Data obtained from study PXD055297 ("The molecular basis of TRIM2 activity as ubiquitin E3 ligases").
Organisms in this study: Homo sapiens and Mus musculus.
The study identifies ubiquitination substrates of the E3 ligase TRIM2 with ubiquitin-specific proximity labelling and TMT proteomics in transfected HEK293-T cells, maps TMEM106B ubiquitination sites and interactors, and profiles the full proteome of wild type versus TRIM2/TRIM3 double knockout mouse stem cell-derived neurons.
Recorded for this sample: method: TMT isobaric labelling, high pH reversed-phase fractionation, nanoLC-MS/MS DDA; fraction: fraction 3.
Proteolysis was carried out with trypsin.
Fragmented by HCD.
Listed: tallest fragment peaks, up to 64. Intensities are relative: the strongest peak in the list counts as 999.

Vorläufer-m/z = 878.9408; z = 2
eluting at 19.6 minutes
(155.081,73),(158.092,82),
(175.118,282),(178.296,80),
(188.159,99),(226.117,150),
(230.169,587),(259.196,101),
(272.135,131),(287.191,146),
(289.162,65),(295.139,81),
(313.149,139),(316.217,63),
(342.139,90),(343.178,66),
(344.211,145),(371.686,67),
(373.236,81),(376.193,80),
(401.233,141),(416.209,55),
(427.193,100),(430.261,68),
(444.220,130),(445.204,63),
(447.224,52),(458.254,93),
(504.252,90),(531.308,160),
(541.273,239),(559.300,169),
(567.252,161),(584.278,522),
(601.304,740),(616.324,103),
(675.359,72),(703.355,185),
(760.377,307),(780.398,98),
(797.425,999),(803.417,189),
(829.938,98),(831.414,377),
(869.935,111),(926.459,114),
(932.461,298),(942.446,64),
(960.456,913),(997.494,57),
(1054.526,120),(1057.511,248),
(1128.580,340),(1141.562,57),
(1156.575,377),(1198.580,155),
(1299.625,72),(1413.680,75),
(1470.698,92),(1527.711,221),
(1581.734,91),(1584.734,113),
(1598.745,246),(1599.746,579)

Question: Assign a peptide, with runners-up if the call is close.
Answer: (+229.16)-GGGGTGSGAEPVPGASNR
Assignment confidence: 0.99
Close rivals: none

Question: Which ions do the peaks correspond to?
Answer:
| m/z | ion |
|---|---|
| 797.425 | y8 |
| 960.456 | b10 |
| 601.304 | y6 |
| 230.169 | tag ion |
| 584.278 | y6-NH3 |
| 1156.575 | b12 |
| 831.414 | b9 |
| 1128.580 | a12 |
| 760.377 | b8 |
| 932.461 | a10 |
| 175.118 | y1 |
| 1057.511 | b11 |
| 803.417 | a9 |
| 703.355 | b7 |
| 559.300 | b5 |
| 531.308 | a5 |
| 1198.580 | y13 |
| 226.117 | internal PGA |
| 287.191 | b1 |
| 344.211 | b2 |
| 401.233 | b3 |
| 313.149 | internal PGAS |
| 272.135 | y2-NH3 |
| 1054.526 | y11 |
| 926.459 | y9 |
| 869.935 | prec-H2O(2+) |
| 616.324 | b6 |
| 259.196 | a1 |
| 427.193 | internal PGASN |
| 780.398 | y8-NH3 |
| 458.254 | b4 |
| 1470.698 | y17 |
| 504.252 | y5 |
| 158.092 | y1-NH3 |
| 373.236 | a3 |
| 376.193 | y3 |
| 1413.680 | y16 |
| 155.081 | internal PG |
| 1299.625 | y14 |
| 675.359 | a7 |
| 430.261 | a4 |
| 289.162 | y2 |
| 942.446 | b10-H2O |
| 316.217 | a2 |
| 1141.562 | y12 |